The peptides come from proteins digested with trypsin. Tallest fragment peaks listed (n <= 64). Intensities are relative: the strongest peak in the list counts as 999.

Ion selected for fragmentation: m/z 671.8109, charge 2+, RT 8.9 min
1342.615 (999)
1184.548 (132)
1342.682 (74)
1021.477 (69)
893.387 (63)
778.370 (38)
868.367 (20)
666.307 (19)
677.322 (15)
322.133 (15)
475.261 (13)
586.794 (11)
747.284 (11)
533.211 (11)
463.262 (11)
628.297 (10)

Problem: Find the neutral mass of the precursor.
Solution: M = (m/z − 1.00728) × 2 = 1341.607 Da.

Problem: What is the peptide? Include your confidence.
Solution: SAYKDTSDAWAK
Match confidence: 99%

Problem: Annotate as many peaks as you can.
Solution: 322.133 b3 | 475.261 y4 | 628.297 y11++ | 666.307 b6 | 677.322 y6 | 778.370 y7 | 868.367 b8 | 893.387 y8 | 1021.477 y9 | 1184.548 y10 | 1342.615 precursor

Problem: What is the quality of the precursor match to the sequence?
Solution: That is an error of -9.6 ppm, since the calculated m/z is 671.8173.

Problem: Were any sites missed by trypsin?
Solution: Missed cleavage count: 1; located after K4.